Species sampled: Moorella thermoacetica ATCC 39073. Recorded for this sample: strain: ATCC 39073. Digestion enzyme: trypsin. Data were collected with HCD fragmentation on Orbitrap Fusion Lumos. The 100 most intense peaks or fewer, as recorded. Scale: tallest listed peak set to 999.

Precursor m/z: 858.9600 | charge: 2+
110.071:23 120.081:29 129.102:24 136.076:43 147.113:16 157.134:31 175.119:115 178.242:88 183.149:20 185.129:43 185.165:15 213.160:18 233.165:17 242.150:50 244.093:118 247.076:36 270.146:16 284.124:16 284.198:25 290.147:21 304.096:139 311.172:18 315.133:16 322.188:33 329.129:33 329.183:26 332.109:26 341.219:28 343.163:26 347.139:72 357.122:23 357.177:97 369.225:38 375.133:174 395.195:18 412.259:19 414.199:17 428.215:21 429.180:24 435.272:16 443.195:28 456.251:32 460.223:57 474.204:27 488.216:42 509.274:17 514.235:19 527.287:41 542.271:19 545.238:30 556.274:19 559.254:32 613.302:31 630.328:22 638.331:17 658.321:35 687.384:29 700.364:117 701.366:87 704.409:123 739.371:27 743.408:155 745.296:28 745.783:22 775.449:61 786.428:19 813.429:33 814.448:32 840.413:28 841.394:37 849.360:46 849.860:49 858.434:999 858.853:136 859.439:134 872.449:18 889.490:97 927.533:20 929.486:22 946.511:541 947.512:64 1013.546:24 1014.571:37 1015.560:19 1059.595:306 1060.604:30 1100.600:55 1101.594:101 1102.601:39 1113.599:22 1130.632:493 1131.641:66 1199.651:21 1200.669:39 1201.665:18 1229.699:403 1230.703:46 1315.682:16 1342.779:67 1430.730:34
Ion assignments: 175.119 y1 +R; 322.188 y2 +F; 435.272 y3 +L; 704.409 y6 +PTA; 775.449 y7 +A; 889.490 y8 +N; 946.511 y9 +G; 1059.595 y10 +I; 1130.632 y11 +A; 1229.699 y12 +V; 1342.779 y13 +I; 247.076 b2 +MD; 304.096 b3 +G; 375.133 b4 +A; 488.216 b5 +I; 658.321 b7 +VA; 687.384 y6-NH3; 929.486 y9-NH3; 1113.599 y11-NH3; 357.122 b4-H2O; 347.139 a4; 460.223 a5; 630.328 a7; 157.134 internal AI-CO; 185.129 internal AI; 185.165 internal IV-CO; 213.160 internal IV; 242.150 internal GAI; 244.093 internal DGA; 270.146 internal APT; 284.198 internal AIV; 341.219 internal GAIV; 357.177 internal DGAI; 120.081 imm. F; 947.512 y9 iso1; 1060.604 y10 iso1; 1131.641 y11 iso1; 1230.703 y12 iso1
Call: MDGAIVAIGNAPTALFR - 99%
PTMs: none | Theoretical neutral mass: 1715.9029 Da | Cleavages seen: 13 of 16